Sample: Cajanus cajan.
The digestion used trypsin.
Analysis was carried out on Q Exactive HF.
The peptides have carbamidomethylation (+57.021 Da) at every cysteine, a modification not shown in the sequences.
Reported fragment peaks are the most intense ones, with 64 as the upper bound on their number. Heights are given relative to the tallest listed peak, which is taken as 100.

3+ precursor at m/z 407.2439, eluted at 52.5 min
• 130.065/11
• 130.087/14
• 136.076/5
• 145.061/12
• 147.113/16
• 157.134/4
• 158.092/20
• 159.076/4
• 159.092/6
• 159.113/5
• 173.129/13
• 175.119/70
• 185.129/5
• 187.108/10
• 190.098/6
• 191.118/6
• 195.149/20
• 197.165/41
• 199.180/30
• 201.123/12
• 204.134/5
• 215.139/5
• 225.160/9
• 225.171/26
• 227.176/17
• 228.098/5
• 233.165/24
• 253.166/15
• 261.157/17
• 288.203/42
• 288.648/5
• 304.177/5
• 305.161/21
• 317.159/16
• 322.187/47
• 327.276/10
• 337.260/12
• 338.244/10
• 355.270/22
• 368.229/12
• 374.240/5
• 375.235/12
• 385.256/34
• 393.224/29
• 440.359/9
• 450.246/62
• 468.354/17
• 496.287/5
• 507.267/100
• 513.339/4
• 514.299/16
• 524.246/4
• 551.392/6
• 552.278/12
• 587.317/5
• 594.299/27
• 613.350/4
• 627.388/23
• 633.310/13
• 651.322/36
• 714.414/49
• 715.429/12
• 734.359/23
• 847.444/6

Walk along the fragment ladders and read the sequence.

The precursor, m/z 407.2439 with charge state 3+, has neutral mass 1218.710 Da.

y ladder (C-terminus first), start = water + proton (19.018):
y1 175.119: +156.101 = R
y2 322.187: +147.068 = F
y3 393.224: +71.037 = A
y4 450.246: +57.022 = G
y5 507.267: +57.021 = G
y6 594.299: +87.032 = S
y7 651.322: +57.023 = G
From: last y ion; to: whole peptide (MH+); difference: 568.40 = residues not identified by this step

b ladder, read from the N-terminal end, beginning with a proton (1.007):
b? 355.270: +354.263 = residues not identified by this step
b? 468.354: +113.084 = L/I

Given the precursor mass, the b ion at 468.354 and the y ion at 651.322 break bonds that are 101.05 apart: T

From these steps alone: {354.263}LTGSGGAFR. L is written for L/I.

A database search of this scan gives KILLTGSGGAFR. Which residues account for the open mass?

KIL accounts for the 354.263 gap (calc. 354.263).
Whole peptide: calculated 1218.708 Da, measured 1218.710.

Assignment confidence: 99%
Assignments:
175.119 → y1
322.187 → y2
393.224 → y3
450.246 → y4
507.267 → y5
594.299 → y6
651.322 → y7
355.270 → b3
468.354 → b4
158.092 → y1-NH3
304.177 → y2-H2O
305.161 → y2-NH3
288.648 → y6-H2O++
633.310 → y7-H2O
317.159 → y7-H2O++
734.359 → y8-H2O
847.444 → y9-H2O
225.160 → b2-NH3
337.260 → b3-H2O
338.244 → b3-NH3
551.392 → b5-H2O
514.299 → b11-H2O++
327.276 → a3
440.359 → a4
145.061 → GS internal
159.076 → TG internal
199.180 → IL-CO internal
215.139 → LT internal
227.176 → IL internal